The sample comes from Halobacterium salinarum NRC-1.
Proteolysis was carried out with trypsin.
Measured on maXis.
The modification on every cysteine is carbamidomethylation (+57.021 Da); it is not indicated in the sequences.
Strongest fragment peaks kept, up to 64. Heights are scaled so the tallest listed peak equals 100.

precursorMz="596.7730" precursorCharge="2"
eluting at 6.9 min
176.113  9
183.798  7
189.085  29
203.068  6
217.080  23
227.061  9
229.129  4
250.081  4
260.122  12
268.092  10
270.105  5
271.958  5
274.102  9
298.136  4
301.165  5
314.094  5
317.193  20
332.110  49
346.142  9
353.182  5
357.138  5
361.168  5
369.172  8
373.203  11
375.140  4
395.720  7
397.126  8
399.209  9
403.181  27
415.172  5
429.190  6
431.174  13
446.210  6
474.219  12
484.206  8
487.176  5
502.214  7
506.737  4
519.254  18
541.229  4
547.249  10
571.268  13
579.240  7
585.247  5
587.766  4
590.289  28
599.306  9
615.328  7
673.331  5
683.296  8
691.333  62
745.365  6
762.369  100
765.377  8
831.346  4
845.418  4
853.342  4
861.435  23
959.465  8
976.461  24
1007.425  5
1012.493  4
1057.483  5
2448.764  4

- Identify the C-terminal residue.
  Arginine [R].

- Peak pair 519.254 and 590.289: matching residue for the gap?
  Gap of 71.035 observed, consistent with residue mass 71.037 for alanine (A).

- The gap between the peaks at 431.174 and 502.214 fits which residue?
  The peaks are 71.040 apart, matching alanine (A) with residue mass 71.037.

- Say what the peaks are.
  189.085 -> a2+; 217.080 -> b2+; 229.129 -> y2-NH3+; 260.122 -> internal-TAS; 274.102 -> internal-ASD; 314.094 -> b3-H2O+; 317.193 -> y3+; 332.110 -> b3+; 403.181 -> a4+; 431.174 -> b4+; 474.219 -> a5+; 484.206 -> b5-H2O+; 502.214 -> b5+; 519.254 -> y5+; 585.247 -> b6-H2O+; 587.766 -> p-H2O++; 590.289 -> y6+; 673.331 -> y7-H2O+; 691.333 -> y7+; 762.369 -> y8+; 861.435 -> y9+; 976.461 -> y10+

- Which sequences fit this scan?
  SEDVATASDAAR [0.99]

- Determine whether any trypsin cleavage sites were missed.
  No, none.